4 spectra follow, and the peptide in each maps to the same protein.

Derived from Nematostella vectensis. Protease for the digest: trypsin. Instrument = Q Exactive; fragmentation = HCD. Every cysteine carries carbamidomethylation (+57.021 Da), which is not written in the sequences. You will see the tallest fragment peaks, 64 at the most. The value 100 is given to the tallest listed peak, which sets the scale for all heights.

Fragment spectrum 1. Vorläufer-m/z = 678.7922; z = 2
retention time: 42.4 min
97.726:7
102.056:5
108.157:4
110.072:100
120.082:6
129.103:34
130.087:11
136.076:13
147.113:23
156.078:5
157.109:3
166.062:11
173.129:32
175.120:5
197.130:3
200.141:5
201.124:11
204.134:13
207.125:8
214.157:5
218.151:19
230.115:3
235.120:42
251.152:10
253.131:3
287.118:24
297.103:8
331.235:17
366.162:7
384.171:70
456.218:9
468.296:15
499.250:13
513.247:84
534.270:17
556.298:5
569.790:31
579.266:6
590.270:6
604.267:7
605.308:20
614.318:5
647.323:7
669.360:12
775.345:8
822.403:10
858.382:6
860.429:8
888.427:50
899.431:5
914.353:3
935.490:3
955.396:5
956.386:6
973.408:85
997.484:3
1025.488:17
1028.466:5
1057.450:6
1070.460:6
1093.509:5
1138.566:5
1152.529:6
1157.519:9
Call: RPSDICEDPHM
Confidence: 99%
Peak assignments: E immonium (102.056), H immonium (110.072), y2+ (287.118), y3-H2O+ (366.162), y3+ (384.171), b4+ (456.218), b10++ (604.267), b7+ (858.382), b8-H2O+ (955.396), b8-NH3+ (956.386), b8+ (973.408), b9+ (1070.460)

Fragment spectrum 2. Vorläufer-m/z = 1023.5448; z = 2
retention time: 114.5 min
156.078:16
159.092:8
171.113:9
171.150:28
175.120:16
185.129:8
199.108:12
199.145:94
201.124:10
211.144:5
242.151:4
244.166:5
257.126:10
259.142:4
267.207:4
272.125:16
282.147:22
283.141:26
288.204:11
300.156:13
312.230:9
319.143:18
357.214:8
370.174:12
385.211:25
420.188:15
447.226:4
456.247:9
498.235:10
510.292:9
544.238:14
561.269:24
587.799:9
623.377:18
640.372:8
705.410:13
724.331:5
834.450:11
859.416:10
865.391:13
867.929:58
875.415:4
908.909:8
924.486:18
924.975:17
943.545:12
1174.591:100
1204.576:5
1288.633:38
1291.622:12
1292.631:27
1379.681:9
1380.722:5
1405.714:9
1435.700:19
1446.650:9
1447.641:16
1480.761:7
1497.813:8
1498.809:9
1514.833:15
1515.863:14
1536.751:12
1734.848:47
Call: VVIPTTFNPNEEGNFVLR
Confidence: 99%
Peak assignments: internal PT-CO (171.113), a2+ (171.150), y1+ (175.120), internal PT (199.108), b2+ (199.145), internal IP (211.144), internal PTT-H2O (282.147), y2+ (288.204), internal PTT (300.156), b3+ (312.230), internal GNF (319.143), internal PTTF (447.226), internal PTTFN (561.269), y10++ (587.799), y6+ (705.410), y7+ (834.450), y15-NH3++ (859.416), y15++ (867.929), y10+ (1174.591), y11+ (1288.633), y12+ (1435.700), y13+ (1536.751), y15+ (1734.848)

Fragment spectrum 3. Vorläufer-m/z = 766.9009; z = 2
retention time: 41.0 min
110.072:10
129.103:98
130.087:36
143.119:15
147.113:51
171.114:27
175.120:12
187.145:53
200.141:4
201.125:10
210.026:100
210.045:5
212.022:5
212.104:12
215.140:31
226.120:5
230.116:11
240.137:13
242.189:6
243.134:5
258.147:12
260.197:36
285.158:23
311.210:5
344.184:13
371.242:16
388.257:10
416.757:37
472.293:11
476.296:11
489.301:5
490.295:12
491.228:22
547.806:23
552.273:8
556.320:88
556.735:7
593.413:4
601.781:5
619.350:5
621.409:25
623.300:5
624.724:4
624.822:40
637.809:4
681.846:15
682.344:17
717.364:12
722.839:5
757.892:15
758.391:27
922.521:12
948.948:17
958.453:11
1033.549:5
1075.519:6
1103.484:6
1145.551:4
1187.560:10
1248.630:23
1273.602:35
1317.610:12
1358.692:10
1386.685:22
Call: VANPNDRNYTGALK
Confidence: 99%
Peak assignments: y1-H2O+ (129.103), y1-NH3+ (130.087), a2+ (143.119), y1+ (147.113), b2+ (171.114), internal TGA-H2O (212.104), internal TGA (230.116), y2-H2O+ (242.189), y2+ (260.197), b3+ (285.158), y4+ (388.257), y5+ (489.301), b11++ (601.781), y11++ (624.822), y12++ (681.846), y12++ 13C (682.344), y13++ (717.364), prec-H2O++ (757.892), prec-NH3++ (758.391), y8+ (922.521), b10+ (1145.551), y11+ (1248.630), b12+ (1273.602), a13+ (1358.692), b13+ (1386.685)

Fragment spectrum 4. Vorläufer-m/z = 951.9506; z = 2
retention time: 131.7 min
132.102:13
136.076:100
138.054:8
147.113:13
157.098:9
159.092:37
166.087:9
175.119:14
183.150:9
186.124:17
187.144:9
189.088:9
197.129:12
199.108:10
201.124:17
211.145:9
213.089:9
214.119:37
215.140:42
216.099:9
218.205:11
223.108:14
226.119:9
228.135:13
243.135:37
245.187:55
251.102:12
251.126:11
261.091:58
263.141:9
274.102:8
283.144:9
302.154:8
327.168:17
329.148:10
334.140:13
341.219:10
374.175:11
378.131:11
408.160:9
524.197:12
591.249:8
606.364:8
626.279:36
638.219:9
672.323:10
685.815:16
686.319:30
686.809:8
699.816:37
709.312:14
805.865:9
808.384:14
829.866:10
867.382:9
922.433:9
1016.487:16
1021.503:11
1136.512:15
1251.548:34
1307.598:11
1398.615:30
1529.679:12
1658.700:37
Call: YSTGDGKVNVDDFMEIL
Confidence: 99%
Peak assignments: y1+ (132.102), Y immonium (136.076), internal GK (186.124), internal ST (189.088), internal VN (214.119), internal EI-CO (215.140), a2+ (223.108), internal EI (243.135), y2+ (245.187), b2+ (251.102), internal ME (261.091), internal TGD (274.102), internal NVD (329.148), b3-H2O+ (334.140), internal MEI (374.175), internal DDF (378.131), internal FME (408.160), b5+ (524.197), b12++ (626.279), b13++ (699.816), b7+ (709.312), b8+ (808.384), b15++ (829.866), b9+ (922.433), b10+ (1021.503), b11+ (1136.512), b12+ (1251.548), b13+ (1398.615), b14+ (1529.679), b15+ (1658.700)

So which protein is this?
Uncharacterized protein (NEMVEDRAFT_v1g243450, A7S7W7).

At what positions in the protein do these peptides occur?
RPSDICEDPHM (46-56), VANPNDRNYTGALK (99-112), VVIPTTFNPNEEGNFVLR (456-473), YSTGDGKVNVDDFMEIL (627-643).

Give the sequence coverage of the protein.
60 of 678 residues, which is 9%.